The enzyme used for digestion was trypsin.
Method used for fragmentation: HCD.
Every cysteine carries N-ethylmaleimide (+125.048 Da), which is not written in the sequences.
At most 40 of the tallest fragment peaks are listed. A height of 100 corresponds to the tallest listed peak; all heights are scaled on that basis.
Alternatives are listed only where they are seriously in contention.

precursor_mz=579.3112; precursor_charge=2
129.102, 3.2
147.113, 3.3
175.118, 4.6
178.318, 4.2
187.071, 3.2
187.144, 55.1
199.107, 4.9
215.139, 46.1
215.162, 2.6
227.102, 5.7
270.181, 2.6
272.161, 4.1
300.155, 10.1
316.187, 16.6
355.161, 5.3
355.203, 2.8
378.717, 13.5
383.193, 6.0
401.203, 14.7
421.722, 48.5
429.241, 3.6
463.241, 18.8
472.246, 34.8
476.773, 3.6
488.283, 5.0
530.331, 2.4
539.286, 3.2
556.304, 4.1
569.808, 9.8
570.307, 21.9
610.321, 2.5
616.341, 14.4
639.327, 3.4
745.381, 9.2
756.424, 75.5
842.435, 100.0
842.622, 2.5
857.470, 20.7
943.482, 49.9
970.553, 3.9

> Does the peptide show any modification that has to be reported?
No modification to report.

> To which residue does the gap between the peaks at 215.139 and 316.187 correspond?
The spacing of 101.048 matches threonine (T), whose residue mass is 101.048.

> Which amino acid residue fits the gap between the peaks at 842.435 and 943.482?
Between the peaks lies a gap of 101.047, matching threonine (T), for which the residue mass is 101.048.

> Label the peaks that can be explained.
175.118	y1
187.144	a2
199.107	internal TP
215.139	b2
227.102	internal PE
316.187	b3
355.161	internal PEQ
421.722	y7++
463.241	y8-H2O++
472.246	y8++
488.283	y4
570.307	p-H2O++
616.341	y5
745.381	y6
842.435	y7
943.482	y8

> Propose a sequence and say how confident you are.
1. TLTPEQLAER	firm, 99%

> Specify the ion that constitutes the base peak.
That peak, m/z 842.435, is y7: the last 7 residues (PEQLAER), charge 1+.

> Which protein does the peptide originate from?
BY PROTMAP: gi|472581323|gb|EMS19067.1| Set and Cytidine deaminase-like domain containing protein [Rhodosporidium toruloides NP11] gi|647399877|emb|CDR44858.1| RHTO0S10e01926g1_1 [Rhodosporidium to... (FGENESH: predicted gene_6.320, A0A0K3CG34, Rhodotorula toruloides), residues 329 to 338; it is shared, with other genes numbering 2.